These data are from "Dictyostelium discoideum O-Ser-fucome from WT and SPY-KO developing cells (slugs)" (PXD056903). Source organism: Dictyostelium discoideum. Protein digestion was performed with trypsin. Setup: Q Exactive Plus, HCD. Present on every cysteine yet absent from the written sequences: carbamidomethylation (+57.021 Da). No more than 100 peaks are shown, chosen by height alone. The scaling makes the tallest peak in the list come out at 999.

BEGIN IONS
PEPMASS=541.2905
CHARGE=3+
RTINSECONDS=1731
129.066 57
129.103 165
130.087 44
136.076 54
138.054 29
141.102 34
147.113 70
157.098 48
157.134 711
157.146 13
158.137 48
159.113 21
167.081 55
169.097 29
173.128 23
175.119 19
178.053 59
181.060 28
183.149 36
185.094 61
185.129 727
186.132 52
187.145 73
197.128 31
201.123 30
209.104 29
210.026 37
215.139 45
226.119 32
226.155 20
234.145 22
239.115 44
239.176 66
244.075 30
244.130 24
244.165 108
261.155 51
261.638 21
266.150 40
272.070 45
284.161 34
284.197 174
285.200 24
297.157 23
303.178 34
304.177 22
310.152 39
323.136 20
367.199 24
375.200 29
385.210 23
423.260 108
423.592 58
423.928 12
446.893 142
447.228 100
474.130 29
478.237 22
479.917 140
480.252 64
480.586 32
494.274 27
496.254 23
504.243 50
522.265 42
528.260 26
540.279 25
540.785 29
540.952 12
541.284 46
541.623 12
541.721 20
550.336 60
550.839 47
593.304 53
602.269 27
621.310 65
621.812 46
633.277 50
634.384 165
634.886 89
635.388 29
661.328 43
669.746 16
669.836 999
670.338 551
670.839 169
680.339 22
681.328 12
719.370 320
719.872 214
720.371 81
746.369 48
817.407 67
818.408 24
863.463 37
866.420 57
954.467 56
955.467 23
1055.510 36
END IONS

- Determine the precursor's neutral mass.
  It comes to 1620.850 Da, via (m/z − 1.00728) × 3.

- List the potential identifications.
  AIVPSVTHAIEENNK
Match confidence: 99%

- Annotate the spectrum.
  669.836	y12^2
185.129	b2
157.134	a2
670.338	y12^2 13C
719.370	y13^2
719.872	y13^2 13C
284.197	b3
670.839	y12^2 13C2
129.103	y1-18
446.893	y12^3
479.917	y13^3
447.228	y12^3 13C
720.371	y13^2 13C2
147.113	y1
817.407	y7
621.310	y11^2
480.252	y13^3 13C
185.094	internal PS
954.467	y8
167.081	internal PS-18
593.304	internal PSVTHA
186.132	b2 13C
261.155	y2
504.243	y4
158.137	a2 13C
746.369	y6
157.098	internal PS-28
621.812	y11^2 13C
239.115	internal TH
130.087	y1-17
661.328	y12-17^2
522.265	internal PSVTH
266.150	internal VPS-18
310.152	internal THA
1055.510	y9
284.161	internal VPS
480.586	y13^3 13C2
197.128	internal VP
201.123	internal VT
209.104	internal HA
375.200	y3
528.260	y9^2
285.200	b3 13C
818.408	y7 13C
244.130	y2-17
173.128	internal VT-28
385.210	internal PSVT
955.467	y8 13C